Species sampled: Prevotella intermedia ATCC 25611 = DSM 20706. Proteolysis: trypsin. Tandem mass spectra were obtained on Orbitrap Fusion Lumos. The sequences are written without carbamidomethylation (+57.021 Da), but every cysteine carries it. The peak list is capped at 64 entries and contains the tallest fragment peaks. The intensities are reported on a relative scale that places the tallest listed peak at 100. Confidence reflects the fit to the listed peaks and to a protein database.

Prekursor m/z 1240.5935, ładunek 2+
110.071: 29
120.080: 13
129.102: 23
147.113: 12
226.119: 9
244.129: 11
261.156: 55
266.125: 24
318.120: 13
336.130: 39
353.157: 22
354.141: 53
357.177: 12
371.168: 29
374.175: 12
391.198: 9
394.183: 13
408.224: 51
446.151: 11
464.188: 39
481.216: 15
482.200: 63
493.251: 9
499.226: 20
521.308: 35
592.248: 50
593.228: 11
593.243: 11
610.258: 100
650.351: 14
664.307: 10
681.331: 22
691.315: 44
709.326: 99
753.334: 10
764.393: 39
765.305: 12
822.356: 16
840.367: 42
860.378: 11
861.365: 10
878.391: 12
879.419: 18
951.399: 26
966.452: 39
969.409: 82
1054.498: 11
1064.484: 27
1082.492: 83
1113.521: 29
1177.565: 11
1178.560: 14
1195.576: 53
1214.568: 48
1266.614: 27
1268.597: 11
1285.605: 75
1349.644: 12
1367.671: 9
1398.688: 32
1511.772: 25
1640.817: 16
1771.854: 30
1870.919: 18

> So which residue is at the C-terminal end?
Lysine [K].

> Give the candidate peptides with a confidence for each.
ESHQQVMELIATFSDNELFNK (prob. 0.99)

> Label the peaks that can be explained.
610.258 b5+ | 709.326 b6+ | 1082.492 b9+ | 969.409 b8+ | 1285.605 y11+ | 482.200 b4+ | 261.156 y2+ | 1195.576 b10+ | 354.141 b3+ | 408.224 y3+ | 592.248 b5-H2O+ | 1214.568 y10+ | 691.315 b6-H2O+ | 840.367 b7+ | 336.130 b3-H2O+ | 764.393 y6+ | 966.452 y8+ | 464.188 b4-H2O+ | 521.308 y4+ | 1398.688 y12+ | 1771.854 y15+ | 110.071 imm(H) | 1113.521 y9+ | 1064.484 b9-H2O+ | 1266.614 b11+ | 951.399 b8-H2O+ | 1511.772 y13+ | 266.125 int. HQ | 129.102 y1-H2O+ | 681.331 a6+ | 353.157 int. SHQ | 879.419 y7+ | 1870.919 y16+ | 1640.817 y14+ | 822.356 b7-H2O+ | 481.216 int. SHQQ | 1178.560 b10-NH3+ | 650.351 y5+ | 394.183 int. HQQ | 120.080 imm(F) | 147.113 y1+ | 374.175 int. MEL | 1349.644 b12-H2O+ | 357.177 int. NEL | 1054.498 a9+ | 244.129 y2-NH3+ | 446.151 int. SDNE | 593.228 b5-NH3+ | 1177.565 b10-H2O+ | 493.251 int. HQQV | 1367.671 b12+ | 391.198 y3-NH3+